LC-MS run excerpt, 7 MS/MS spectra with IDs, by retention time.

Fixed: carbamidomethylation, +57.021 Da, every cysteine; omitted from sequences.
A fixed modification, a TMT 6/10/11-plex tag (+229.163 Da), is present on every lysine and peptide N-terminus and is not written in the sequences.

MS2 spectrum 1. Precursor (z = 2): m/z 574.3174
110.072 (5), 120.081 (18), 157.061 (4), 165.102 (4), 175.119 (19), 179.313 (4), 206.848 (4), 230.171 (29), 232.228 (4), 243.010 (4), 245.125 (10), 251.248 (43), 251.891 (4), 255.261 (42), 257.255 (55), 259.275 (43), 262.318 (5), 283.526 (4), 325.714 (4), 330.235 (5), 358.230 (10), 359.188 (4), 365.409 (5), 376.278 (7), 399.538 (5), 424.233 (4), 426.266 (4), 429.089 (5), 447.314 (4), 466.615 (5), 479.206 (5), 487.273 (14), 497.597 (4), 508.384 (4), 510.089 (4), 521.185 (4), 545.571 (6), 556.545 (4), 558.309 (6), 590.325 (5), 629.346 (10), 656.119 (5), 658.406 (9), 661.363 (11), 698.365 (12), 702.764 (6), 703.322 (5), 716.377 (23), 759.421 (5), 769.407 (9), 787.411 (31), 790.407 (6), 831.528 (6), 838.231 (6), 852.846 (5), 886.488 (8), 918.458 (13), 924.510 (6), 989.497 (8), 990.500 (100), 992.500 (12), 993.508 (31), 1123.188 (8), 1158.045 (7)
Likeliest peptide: QEAASAVSR
How sure: very high
Fragment ions:
110.072 5 none
120.081 18 none
157.061 4 none
165.102 4 none
175.119 19 y_1
179.313 4 none
206.848 4 none
230.171 29 tag ion
232.228 4 none
243.010 4 none
245.125 10 y_2-NH3
251.248 43 none
251.891 4 none
255.261 42 none
257.255 55 none
259.275 43 none
262.318 5 none
283.526 4 none
325.714 4 none
330.235 5 a_1
358.230 10 b_1
359.188 4 none
365.409 5 none
376.278 7 none
399.538 5 none
424.233 4 none
426.266 4 none
429.089 5 none
447.314 4 none
466.615 5 none
479.206 5 none
487.273 14 b_2
497.597 4 none
508.384 4 none
510.089 4 none
521.185 4 none
545.571 6 none
556.545 4 none
558.309 6 b_3
590.325 5 y_6
629.346 10 b_4
656.119 5 none
658.406 9 none
661.363 11 y_7
698.365 12 b_5-H2O
702.764 6 none
703.322 5 none
716.377 23 b_5
759.421 5 a_6
769.407 9 b_6-H2O
787.411 31 b_6
790.407 6 y_8
831.528 6 none
838.231 6 none
852.846 5 none
886.488 8 b_7
918.458 13 none
924.510 6 none
989.497 8 none
990.500 100 none
992.500 12 none
993.508 31 none
1123.188 8 none
1158.045 7 none

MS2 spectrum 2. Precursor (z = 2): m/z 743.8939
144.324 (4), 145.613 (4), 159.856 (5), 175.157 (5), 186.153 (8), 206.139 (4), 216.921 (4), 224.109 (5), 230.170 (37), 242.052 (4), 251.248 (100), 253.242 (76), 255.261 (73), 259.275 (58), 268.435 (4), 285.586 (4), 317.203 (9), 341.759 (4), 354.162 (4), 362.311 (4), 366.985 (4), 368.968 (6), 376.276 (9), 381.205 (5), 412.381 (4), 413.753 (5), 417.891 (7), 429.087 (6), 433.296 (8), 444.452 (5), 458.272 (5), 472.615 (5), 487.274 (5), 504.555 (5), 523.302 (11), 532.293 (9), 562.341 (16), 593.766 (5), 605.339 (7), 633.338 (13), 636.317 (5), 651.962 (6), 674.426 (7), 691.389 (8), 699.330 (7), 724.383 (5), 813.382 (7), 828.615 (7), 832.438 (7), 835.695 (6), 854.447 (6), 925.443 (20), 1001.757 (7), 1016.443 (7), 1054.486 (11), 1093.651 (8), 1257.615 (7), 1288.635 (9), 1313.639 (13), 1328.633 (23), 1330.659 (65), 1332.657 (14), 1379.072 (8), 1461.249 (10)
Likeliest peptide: STNTYEEGK
How sure: high
Fragment ions:
144.324 4 none
145.613 4 none
159.856 5 none
175.157 5 none
186.153 8 none
206.139 4 none
216.921 4 none
224.109 5 none
230.170 37 tag ion
242.052 4 none
251.248 100 none
253.242 76 none
255.261 73 none
259.275 58 none
268.435 4 none
285.586 4 none
317.203 9 b_1
341.759 4 none
354.162 4 none
362.311 4 none
366.985 4 none
368.968 6 none
376.276 9 y_1
381.205 5 none
412.381 4 none
413.753 5 none
417.891 7 none
429.087 6 none
433.296 8 y_2
444.452 5 none
458.272 5 none
472.615 5 none
487.274 5 none
504.555 5 none
523.302 11 none
532.293 9 b_3
562.341 16 y_3
593.766 5 none
605.339 7 none
633.338 13 b_4
636.317 5 none
651.962 6 none
674.426 7 none
691.389 8 y_4
699.330 7 none
724.383 5 none
813.382 7 none
828.615 7 none
832.438 7 none
835.695 6 none
854.447 6 y_5
925.443 20 b_6
1001.757 7 none
1016.443 7 none
1054.486 11 b_7
1093.651 8 none
1257.615 7 none
1288.635 9 none
1313.639 13 none
1328.633 23 none
1330.659 65 none
1332.657 14 none
1379.072 8 none
1461.249 10 none

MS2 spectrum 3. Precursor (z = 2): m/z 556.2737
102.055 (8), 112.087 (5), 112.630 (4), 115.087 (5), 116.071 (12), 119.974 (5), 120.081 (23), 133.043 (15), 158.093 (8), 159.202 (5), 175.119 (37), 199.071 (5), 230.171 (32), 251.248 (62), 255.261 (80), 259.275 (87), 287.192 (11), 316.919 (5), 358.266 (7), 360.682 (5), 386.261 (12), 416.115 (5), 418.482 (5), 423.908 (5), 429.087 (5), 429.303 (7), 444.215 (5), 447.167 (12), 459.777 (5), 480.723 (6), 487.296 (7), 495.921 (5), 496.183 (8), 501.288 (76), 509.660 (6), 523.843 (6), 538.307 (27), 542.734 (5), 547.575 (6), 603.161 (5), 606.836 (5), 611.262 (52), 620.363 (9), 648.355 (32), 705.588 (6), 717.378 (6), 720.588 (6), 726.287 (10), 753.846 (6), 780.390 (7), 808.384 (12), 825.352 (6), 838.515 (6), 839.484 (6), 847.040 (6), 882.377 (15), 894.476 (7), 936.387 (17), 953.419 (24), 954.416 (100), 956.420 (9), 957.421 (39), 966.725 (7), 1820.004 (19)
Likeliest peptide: GVDFCER
How sure: very high
Fragment ions:
102.055 8 imm. E
112.087 5 imm. R-NH3
112.630 4 none
115.087 5 none
116.071 12 none
119.974 5 none
120.081 23 imm. F
133.043 15 imm. C(cam)
158.093 8 y_1-NH3
159.202 5 none
175.119 37 y_1
199.071 5 none
230.171 32 tag ion
251.248 62 none
255.261 80 none
259.275 87 none
287.192 11 b_1
316.919 5 none
358.266 7 a_2
360.682 5 none
386.261 12 b_2
416.115 5 none
418.482 5 none
423.908 5 none
429.087 5 none
429.303 7 none
444.215 5 none
447.167 12 y_3-NH3
459.777 5 none
480.723 6 none
487.296 7 none
495.921 5 none
496.183 8 none
501.288 76 b_3
509.660 6 none
523.843 6 none
538.307 27 none
542.734 5 none
547.575 6 none
603.161 5 none
606.836 5 none
611.262 52 y_4
620.363 9 a_4
648.355 32 b_4
705.588 6 none
717.378 6 none
720.588 6 none
726.287 10 y_5
753.846 6 none
780.390 7 a_5
808.384 12 b_5
825.352 6 y_6
838.515 6 none
839.484 6 none
847.040 6 none
882.377 15 none
894.476 7 none
936.387 17 none
953.419 24 none
954.416 100 none
956.420 9 none
957.421 39 none
966.725 7 none
1820.004 19 none

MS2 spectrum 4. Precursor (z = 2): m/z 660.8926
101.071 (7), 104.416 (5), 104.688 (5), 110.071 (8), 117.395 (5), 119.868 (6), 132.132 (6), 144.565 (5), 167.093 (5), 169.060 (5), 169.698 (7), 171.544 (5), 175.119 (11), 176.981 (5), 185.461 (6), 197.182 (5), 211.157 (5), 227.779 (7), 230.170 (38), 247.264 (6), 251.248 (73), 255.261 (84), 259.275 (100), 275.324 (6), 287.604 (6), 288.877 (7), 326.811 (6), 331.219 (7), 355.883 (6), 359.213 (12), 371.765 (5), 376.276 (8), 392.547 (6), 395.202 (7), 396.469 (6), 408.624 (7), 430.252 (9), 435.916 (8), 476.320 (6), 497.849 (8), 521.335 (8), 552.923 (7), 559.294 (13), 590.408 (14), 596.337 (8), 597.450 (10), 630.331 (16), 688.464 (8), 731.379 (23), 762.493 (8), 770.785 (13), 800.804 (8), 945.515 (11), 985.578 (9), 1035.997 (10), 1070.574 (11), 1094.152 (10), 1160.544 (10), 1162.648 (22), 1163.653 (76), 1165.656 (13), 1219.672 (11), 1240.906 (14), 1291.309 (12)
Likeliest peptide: EAEATLTK
How sure: high
Fragment ions:
101.071 7 none
104.416 5 none
104.688 5 none
110.071 8 none
117.395 5 none
119.868 6 none
132.132 6 none
144.565 5 none
167.093 5 none
169.060 5 none
169.698 7 none
171.544 5 none
175.119 11 none
176.981 5 none
185.461 6 none
197.182 5 none
211.157 5 none
227.779 7 none
230.170 38 tag ion
247.264 6 none
251.248 73 none
255.261 84 none
259.275 100 none
275.324 6 none
287.604 6 none
288.877 7 none
326.811 6 none
331.219 7 a_1
355.883 6 none
359.213 12 b_1
371.765 5 none
376.276 8 y_1
392.547 6 none
395.202 7 none
396.469 6 none
408.624 7 none
430.252 9 b_2
435.916 8 none
476.320 6 none
497.849 8 none
521.335 8 none
552.923 7 none
559.294 13 b_3
590.408 14 y_3
596.337 8 none
597.450 10 none
630.331 16 b_4
688.464 8 none
731.379 23 b_5
762.493 8 y_5
770.785 13 none
800.804 8 none
945.515 11 b_7
985.578 9 none
1035.997 10 none
1070.574 11 none
1094.152 10 none
1160.544 10 none
1162.648 22 none
1163.653 76 none
1165.656 13 none
1219.672 11 none
1240.906 14 none
1291.309 12 none

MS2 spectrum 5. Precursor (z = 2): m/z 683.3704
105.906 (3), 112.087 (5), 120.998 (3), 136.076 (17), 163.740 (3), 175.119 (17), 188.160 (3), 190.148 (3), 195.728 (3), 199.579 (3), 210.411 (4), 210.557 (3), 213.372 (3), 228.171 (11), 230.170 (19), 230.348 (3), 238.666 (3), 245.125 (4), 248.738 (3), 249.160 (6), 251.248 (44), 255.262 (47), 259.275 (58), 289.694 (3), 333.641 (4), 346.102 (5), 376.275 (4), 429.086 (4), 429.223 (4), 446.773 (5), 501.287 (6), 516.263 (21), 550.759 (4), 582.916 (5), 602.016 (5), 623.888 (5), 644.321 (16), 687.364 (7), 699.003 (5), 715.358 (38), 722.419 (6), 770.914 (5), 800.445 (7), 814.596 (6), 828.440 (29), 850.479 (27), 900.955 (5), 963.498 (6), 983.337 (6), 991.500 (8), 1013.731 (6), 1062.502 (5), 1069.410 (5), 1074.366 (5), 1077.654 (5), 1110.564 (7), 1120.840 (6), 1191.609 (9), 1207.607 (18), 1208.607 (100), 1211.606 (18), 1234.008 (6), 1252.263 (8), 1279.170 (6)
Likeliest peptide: GNDQAIYISR
How sure: very high
Fragment ions:
105.906 3 none
112.087 5 imm. R-NH3
120.998 3 none
136.076 17 imm. Y
163.740 3 none
175.119 17 y_1
188.160 3 none
190.148 3 none
195.728 3 none
199.579 3 none
210.411 4 none
210.557 3 none
213.372 3 none
228.171 11 none
230.170 19 tag ion
230.348 3 none
238.666 3 none
245.125 4 y_2-NH3
248.738 3 none
249.160 6 none
251.248 44 none
255.262 47 none
259.275 58 none
289.694 3 none
333.641 4 none
346.102 5 none
376.275 4 none
429.086 4 none
429.223 4 none
446.773 5 none
501.287 6 none
516.263 21 b_3
550.759 4 none
582.916 5 none
602.016 5 none
623.888 5 none
644.321 16 b_4
687.364 7 a_5
699.003 5 none
715.358 38 b_5
722.419 6 y_6
770.914 5 none
800.445 7 a_6
814.596 6 none
828.440 29 b_6
850.479 27 y_7
900.955 5 none
963.498 6 none
983.337 6 none
991.500 8 b_7
1013.731 6 none
1062.502 5 none
1069.410 5 none
1074.366 5 none
1077.654 5 none
1110.564 7 none
1120.840 6 none
1191.609 9 b_9
1207.607 18 none
1208.607 100 none
1211.606 18 none
1234.008 6 none
1252.263 8 none
1279.170 6 none

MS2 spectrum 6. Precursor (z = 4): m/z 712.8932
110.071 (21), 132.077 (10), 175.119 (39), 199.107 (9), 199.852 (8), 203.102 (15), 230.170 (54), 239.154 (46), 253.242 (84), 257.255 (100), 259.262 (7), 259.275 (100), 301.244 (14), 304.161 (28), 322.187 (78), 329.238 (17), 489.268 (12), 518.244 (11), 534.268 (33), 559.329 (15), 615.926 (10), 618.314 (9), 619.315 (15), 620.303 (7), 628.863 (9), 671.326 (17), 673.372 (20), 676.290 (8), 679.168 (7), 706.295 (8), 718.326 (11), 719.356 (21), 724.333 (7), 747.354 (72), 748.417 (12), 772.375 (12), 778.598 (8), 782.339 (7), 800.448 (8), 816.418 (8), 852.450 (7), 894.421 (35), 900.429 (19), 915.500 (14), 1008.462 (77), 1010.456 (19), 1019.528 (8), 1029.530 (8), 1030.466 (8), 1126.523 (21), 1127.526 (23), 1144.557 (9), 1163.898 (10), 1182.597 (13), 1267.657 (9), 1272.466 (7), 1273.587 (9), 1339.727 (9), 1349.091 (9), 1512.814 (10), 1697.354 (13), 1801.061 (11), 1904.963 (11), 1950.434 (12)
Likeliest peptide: VTENLENDEKKELSVEER
How sure: very high
Fragment ions:
110.071 21 none
132.077 10 none
175.119 39 y_1
199.107 9 none
199.852 8 none
203.102 15 none
230.170 54 tag ion
239.154 46 none
253.242 84 none
257.255 100 none
259.262 7 none
259.275 100 none
301.244 14 a_1
304.161 28 y_2
322.187 78 none
329.238 17 b_1
489.268 12 none
518.244 11 none
534.268 33 none
559.329 15 b_3
615.926 10 none
618.314 9 none
619.315 15 none
620.303 7 none
628.863 9 none
671.326 17 none
673.372 20 b_4
676.290 8 none
679.168 7 none
706.295 8 none
718.326 11 none
719.356 21 none
724.333 7 none
747.354 72 none
748.417 12 none
772.375 12 none
778.598 8 none
782.339 7 none
800.448 8 none
816.418 8 none
852.450 7 none
894.421 35 none
900.429 19 none
915.500 14 b_6
1008.462 77 none
1010.456 19 none
1019.528 8 none
1029.530 8 b_7
1030.466 8 none
1126.523 21 none
1127.526 23 b_8-NH3
1144.557 9 b_8
1163.898 10 none
1182.597 13 none
1267.657 9 none
1272.466 7 none
1273.587 9 none
1339.727 9 none
1349.091 9 none
1512.814 10 none
1697.354 13 none
1801.061 11 none
1904.963 11 none
1950.434 12 none

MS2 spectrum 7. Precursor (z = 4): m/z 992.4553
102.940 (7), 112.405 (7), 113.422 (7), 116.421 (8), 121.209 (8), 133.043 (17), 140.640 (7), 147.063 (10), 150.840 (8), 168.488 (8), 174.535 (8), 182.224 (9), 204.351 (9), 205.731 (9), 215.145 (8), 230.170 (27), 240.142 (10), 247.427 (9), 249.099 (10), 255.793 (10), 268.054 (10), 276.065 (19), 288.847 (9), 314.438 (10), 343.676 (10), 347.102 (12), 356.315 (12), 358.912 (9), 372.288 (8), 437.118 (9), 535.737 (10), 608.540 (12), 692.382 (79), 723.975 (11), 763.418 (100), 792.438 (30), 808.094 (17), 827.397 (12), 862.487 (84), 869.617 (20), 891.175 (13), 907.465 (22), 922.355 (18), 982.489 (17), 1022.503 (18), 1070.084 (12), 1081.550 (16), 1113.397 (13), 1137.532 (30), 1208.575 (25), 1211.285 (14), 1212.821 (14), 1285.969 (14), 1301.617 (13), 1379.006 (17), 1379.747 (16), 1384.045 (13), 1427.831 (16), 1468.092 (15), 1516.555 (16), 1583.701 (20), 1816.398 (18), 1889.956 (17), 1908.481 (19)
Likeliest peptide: IAYDAVCDAADSGQCADTNAECKDDGSGTNK
How sure: high
Fragment ions:
102.940 7 none
112.405 7 none
113.422 7 none
116.421 8 none
121.209 8 none
133.043 17 imm. C(cam)
140.640 7 none
147.063 10 none
150.840 8 none
168.488 8 none
174.535 8 none
182.224 9 none
204.351 9 none
205.731 9 none
215.145 8 none
230.170 27 tag ion
240.142 10 none
247.427 9 none
249.099 10 none
255.793 10 none
268.054 10 none
276.065 19 none
288.847 9 none
314.438 10 none
343.676 10 none
347.102 12 internal-CDA
356.315 12 none
358.912 9 none
372.288 8 none
437.118 9 none
535.737 10 none
608.540 12 none
692.382 79 b_4
723.975 11 none
763.418 100 b_5
792.438 30 y_6
808.094 17 none
827.397 12 none
862.487 84 b_6
869.617 20 none
891.175 13 none
907.465 22 y_7
922.355 18 none
982.489 17 none
1022.503 18 b_7
1070.084 12 none
1081.550 16 none
1113.397 13 none
1137.532 30 b_8
1208.575 25 b_9
1211.285 14 none
1212.821 14 none
1285.969 14 none
1301.617 13 none
1379.006 17 none
1379.747 16 y_9
1384.045 13 none
1427.831 16 none
1468.092 15 none
1516.555 16 none
1583.701 20 none
1816.398 18 none
1889.956 17 none
1908.481 19 none

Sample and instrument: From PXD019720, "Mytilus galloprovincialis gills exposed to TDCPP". Organism(s): Mytilus galloprovincialis. Sample conditions: run type: fraction series; material: gills; mixed conditions: control, solvent control (acetone) and TDCPP 10 µg/L at 7 and 28 days; extract: high pH reversed-phase peptide fraction; fraction: fraction 2. Digestion was done with trypsin. Note that the instrument was LTQ Orbitrap Elite.